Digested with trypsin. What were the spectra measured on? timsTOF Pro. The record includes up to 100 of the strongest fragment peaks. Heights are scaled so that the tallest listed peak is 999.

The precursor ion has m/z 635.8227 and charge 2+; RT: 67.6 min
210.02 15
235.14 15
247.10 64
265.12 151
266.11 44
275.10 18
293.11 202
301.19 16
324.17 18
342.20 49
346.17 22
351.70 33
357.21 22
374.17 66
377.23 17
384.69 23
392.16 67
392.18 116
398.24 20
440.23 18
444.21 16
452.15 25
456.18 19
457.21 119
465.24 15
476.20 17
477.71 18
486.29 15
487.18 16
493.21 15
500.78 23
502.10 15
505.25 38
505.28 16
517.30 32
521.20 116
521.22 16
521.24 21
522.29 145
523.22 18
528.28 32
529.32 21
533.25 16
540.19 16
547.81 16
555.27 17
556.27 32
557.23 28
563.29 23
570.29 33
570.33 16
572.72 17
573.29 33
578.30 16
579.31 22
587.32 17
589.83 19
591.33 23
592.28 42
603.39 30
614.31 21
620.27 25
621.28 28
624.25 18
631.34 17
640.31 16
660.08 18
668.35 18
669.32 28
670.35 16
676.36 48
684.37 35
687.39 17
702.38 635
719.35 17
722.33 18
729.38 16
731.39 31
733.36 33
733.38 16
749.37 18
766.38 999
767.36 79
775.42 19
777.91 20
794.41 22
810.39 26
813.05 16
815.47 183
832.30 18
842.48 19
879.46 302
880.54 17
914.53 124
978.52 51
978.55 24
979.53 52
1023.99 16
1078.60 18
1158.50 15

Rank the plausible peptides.
EYVLPM(ox)FEVK
Confidence in the match: 0.99

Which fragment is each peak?
265.12: a2, 293.11: b2, 357.21: y3-H2O, 374.17: b3-H2O, 392.16: internal-PM(ox)F, 392.18: b3, 440.23: y7++, 505.25: internal-LPM(ox)F, 521.20: internal-PM(ox)FE, 522.29: y4, 620.27: internal-PM(ox)FEV, 669.32: y5, 702.38: y6-CH4SO, 766.38: y6, 815.47: y7-CH4SO, 879.46: y7, 914.53: y8-CH4SO, 978.52: y8, 979.53: y8 13C